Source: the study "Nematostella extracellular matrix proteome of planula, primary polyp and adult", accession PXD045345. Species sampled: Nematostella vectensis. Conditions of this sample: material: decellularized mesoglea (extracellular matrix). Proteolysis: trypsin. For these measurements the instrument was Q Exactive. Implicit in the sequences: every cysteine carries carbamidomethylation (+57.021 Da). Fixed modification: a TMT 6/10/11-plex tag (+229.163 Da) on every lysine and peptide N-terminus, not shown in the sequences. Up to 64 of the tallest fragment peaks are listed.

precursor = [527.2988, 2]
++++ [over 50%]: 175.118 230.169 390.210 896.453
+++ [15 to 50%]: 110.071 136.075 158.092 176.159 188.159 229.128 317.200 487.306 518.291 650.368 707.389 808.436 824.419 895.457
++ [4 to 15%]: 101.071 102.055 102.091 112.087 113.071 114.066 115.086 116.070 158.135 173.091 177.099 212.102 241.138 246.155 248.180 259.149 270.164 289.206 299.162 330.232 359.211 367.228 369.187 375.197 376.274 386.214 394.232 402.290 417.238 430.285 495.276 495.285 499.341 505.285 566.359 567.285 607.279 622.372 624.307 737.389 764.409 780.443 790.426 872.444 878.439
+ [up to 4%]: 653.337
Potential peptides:
1) SLGYGTAR	0.99
Monoisotopic mass: 1052.5817 Da
Backbone bonds with an ion: 7 of 7
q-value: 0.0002
Source protein: SRCR domain-containing protein (NEMVEDRAFT_v1g230058, A7SEY1)
Location: 137-144
Taxon: Nematostella vectensis
Precursor neutral mass: 1052.583 Da
Residues whose order the peaks leave open: none
Fragment assignments: 230.169: cleaved tag, 175.118: y1, 136.075: imm Y, 707.389: b5, 487.306: b3, 158.092: y1-NH3, 317.200: b1, 808.436: b6, 650.368: b4, 229.128: y2-NH3, 518.291: prec-H2O(2+), 624.307: y6, 112.087: imm R-NH3, 737.389: y7, 780.443: a6, 430.285: b2, 386.214: y4-H2O, 622.372: a4, 289.206: a1, 790.426: b6-H2O, 246.155: y2, 567.285: y5, 607.279: y6-NH3, 402.290: a2